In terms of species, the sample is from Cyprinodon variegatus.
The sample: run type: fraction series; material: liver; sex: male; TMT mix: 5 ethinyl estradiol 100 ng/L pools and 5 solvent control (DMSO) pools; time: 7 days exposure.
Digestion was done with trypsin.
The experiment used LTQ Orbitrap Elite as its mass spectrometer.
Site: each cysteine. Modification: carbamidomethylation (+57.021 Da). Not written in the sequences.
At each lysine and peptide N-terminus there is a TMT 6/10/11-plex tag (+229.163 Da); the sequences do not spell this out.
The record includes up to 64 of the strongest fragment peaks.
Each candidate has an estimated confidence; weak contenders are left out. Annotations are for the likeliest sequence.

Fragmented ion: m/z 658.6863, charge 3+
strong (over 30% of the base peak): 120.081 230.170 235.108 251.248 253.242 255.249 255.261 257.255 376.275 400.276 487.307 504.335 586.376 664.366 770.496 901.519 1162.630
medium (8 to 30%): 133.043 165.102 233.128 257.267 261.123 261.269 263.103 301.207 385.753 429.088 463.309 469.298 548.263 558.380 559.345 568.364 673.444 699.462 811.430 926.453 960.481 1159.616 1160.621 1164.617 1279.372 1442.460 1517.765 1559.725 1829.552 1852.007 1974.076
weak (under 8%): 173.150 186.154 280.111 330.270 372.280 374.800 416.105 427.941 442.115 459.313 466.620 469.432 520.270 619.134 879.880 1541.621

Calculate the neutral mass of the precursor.
M = (m/z − 1.00728) × 3 = 1973.037 Da.

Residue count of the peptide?
13 residues in total.

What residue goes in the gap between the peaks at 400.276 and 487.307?
That is a gap of 87.031, so it matches serine (S) (residue mass 87.032).

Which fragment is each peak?
F immonium 120.081
C(cam) immonium 133.043
cleaved tag 230.170
internal-DF-CO 235.108
internal-DF 263.103
b1+ 301.207
a2+ 372.280
y1+ 376.275
b2+ 400.276
a3+ 459.313
b3-H2O+ 469.298
b3+ 487.307
y2+ 504.335
a4+ 558.380
b4-H2O+ 568.364
b4+ 586.376
y3+ 664.366
b5+ 699.462
y4+ 811.430
b7+ 901.519
y5+ 926.453

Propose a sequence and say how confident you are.
AVSVLSDFDFCQK (prob. 99%)

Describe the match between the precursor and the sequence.
By calculation the m/z is 658.6851, which means an error of +1.9 ppm.

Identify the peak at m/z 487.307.
m/z: 487.307 | Ion: b3+ | Description: the first 3 residues (AVS), charge 1+

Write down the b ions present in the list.
b1, b2, b3, b4, b5 and b7.

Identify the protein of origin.
Threonine synthase like 1 (A0A3Q2CPL6), residues 439 to 451.